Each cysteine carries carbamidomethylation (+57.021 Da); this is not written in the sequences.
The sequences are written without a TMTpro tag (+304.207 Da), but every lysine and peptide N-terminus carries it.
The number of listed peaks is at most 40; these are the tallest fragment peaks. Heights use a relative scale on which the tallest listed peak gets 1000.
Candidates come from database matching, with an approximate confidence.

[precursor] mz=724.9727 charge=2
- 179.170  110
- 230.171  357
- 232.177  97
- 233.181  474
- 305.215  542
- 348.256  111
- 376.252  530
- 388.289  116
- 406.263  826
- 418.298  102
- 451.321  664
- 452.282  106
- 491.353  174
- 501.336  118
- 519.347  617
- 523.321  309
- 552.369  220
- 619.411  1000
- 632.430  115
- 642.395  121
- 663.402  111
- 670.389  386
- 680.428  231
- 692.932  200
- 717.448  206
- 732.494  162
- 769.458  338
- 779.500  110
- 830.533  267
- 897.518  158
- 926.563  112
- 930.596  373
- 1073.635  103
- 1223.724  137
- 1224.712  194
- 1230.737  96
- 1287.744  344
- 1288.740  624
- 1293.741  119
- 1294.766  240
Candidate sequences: {"TLPTLPAK": "firm"}
Modifications: only the fixed ones | Chemical formula: C55[13C]14H119N11[15N]4O17 | Calculated monoisotopic mass: 1447.9259 Da | Error: +3.4 ppm | Matched intensity: 44% | Bond coverage: 5 of 7 | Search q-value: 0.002 | Protein: Neutrophil cytosol factor 4 (NCF4, Q15080) | Protein's organism: Homo sapiens | Observed mass: 1447.931 Da | Specificity: one end was not made by the enzyme
Assignments: 305.215 [whole tag], 406.263 [b1], 451.321 [y1], 491.353 [a2], 501.336 [b2-H2O], 519.347 [b2], 619.411 [y3], 717.448 [b4], 732.494 [y4], 830.533 [b5], 930.596 [y6]

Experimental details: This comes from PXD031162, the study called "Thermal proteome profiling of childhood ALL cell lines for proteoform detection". Sample: Homo sapiens. Sample details: material: cells; health: childhood B cell precursor acute lymphoblastic leukemia; extract: soluble protein after heat treatment; fraction: 56. Proteins were cut into peptides with trypsin. Instrument = Q Exactive HF; fragmentation = HCD.